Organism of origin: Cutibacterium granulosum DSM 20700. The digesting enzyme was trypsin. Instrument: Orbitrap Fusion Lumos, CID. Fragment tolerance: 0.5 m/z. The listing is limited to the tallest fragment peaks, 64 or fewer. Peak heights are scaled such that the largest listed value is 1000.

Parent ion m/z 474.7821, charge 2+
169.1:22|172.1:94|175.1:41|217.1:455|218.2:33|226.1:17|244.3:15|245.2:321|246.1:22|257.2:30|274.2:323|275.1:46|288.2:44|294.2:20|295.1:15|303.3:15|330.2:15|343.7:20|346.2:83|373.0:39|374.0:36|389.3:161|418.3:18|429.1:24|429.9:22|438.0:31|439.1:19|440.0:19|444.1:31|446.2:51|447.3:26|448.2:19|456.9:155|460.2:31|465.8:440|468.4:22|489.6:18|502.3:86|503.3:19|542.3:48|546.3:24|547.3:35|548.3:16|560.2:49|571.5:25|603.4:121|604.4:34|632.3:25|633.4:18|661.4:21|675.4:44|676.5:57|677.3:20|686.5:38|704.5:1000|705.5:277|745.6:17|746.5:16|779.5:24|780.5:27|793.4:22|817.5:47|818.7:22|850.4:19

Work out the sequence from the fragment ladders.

At charge 2+, a precursor m/z of 474.7821 gives a neutral mass of 947.550 Da.

y series, read from the C-terminus, beginning at water plus a proton (19.018):
y1 175.1: +156.1 = R
y2 288.2: +113.1 = L/I
y3 389.3: +101.1 = T
y4 502.3: +113.0 = L/I
y5 603.4: +101.1 = T
y6 704.5: +101.1 = T
y7 817.5: +113.0 = L/I
MH+ exceeds the last y ion by 131.1, corresponding to M

b ladder, read from the N-terminal end, beginning with a proton (1.007):
b2 245.2: +244.2 = possibly D + E, or F + P, or L/I + M, or M(+15.99) + P (order not shown)
b3 346.2: +101.0 = T
b4 447.3: +101.1 = T
b5 560.2: +112.9 = L/I
b6 661.4: +101.2 = T
Gap between the last b ion and the whole peptide (MH+, less water): 269.1 = possibly L/I + R (order not shown)

The spectrum matches MITTLTIR, whose calculated mass is 947.547 Da. These steps cannot tell L from I.

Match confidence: 0.99
Fragment assignments:
175.1	y1
217.1	a2
245.2	b2
288.2	y2
346.2	b3
389.3	y3
447.3	b4
465.8	precursor-H2O++
502.3	y4
503.3	y4 13C
542.3	b5-H2O
560.2	b5
603.4	y5
604.4	y5 13C
661.4	b6
686.5	y6-H2O
704.5	y6
705.5	y6 13C
817.5	y7
818.7	y7 13C